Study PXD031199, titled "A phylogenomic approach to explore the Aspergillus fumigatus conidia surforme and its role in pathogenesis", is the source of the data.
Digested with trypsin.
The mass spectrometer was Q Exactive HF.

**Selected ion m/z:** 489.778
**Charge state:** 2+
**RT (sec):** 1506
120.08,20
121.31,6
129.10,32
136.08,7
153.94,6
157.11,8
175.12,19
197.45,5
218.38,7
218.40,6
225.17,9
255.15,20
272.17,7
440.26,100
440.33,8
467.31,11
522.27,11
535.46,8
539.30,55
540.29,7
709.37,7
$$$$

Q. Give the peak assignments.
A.
mz,ion
157.11,y1-H2O
175.12,y1
255.15,y2-NH3
272.17,y2
440.26,y4
522.27,b5-NH3
539.30,b5
709.37,y7

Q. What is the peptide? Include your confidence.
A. RLPGDPAPR - very strong, 99%

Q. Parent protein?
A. Probable cytochrome b5 (Aud_000582, A0A8E0UWZ5, Aspergillus udagawae), residues 81 to 89; it is shared, with other genes numbering 4.

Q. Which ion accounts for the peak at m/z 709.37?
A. Assignment for m/z 709.37: y7, i.e. the last 7 residues (PGDPAPR), charge 1+.